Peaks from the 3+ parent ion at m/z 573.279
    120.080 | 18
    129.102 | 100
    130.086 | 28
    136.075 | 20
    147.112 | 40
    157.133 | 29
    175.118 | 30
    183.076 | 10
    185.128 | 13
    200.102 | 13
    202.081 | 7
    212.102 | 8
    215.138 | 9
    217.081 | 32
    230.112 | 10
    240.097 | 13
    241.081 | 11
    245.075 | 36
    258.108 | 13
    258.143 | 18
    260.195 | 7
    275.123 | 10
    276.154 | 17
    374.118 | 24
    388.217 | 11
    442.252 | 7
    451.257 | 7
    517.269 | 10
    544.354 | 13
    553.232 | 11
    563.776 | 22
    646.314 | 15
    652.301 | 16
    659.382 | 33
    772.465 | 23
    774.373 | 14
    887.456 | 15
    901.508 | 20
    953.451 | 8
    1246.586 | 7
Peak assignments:
immonium F	120.08
y1-H2O	129.10
y1-NH3	130.09
immonium Y	136.08
y1	147.11
b2	275.12
b4	553.23
b5	652.30
y7	953.45
Candidate sequences:
1) HHMFVLEQEEYKK (0.85)
Theoretical neutral mass: 1716.8294 Da; Matched intensity: 33%; Cleavages seen: 5 of 12; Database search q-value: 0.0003; Neutral mass: 1716.815 Da; Specificity: one end was not made by the enzyme; Stretches of unproven order: M3-F4, E7-K12

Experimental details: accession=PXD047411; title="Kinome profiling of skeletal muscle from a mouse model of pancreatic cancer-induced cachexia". Sample: Mus musculus. The sample: strain: C57BL/6J; material: quadriceps muscle; extract: multiplexed kinase inhibitor bead enrichment. The enzyme used for digestion was trypsin. Spectra were recorded on Q Exactive HF using HCD fragmentation.